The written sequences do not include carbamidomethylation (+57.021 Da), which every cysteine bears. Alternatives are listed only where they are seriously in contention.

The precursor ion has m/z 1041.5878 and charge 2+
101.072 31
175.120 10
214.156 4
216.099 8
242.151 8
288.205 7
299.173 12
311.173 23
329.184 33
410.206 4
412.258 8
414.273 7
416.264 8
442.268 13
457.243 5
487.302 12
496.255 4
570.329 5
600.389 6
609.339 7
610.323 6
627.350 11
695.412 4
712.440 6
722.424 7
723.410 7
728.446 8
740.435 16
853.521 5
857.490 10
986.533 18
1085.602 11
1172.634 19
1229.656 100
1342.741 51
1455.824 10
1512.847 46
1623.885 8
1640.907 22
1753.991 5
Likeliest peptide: LSQIQGLIGSVEEQLAQLR - high, 99%
Modified residues: none
Chemical formula: C90H156N26O30
Monoisotopic mass: 2081.1481 Da
Error: +6.2 ppm
Explained intensity: 98%
Backbone bonds with an ion: 16 of 18
Observed mass: 2081.161 Da
Marked peaks:
101.072: immonium Q
175.120: y1
214.156: int QI-CO
216.099: int SQ
242.151: int QI
288.205: y2
299.173: int IQG
311.173: b3-H2O
329.184: b3
412.258: int IQGL
414.273: a4
416.264: y3
442.268: b4
457.243: int SQIQ
487.302: y4
570.329: b5
600.389: y5
609.339: b6-H2O
610.323: b6-NH3
627.350: b6
712.440: a7
722.424: b7-H2O
723.410: b7-NH3
728.446: y6
740.435: b7
853.521: b8
857.490: y7
986.533: y8
1085.602: y9
1172.634: y10
1229.656: y11
1342.741: y12
1455.824: y13
1512.847: y14
1623.885: y15-NH3
1640.907: y15
1753.991: y16

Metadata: The sample was taken from Homo sapiens. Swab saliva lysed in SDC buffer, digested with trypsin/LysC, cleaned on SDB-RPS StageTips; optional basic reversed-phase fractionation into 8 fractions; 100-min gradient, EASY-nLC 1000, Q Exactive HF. The sample: material: saliva; clinical group: healthy; fraction: 2. Acquired with HCD fragmentation.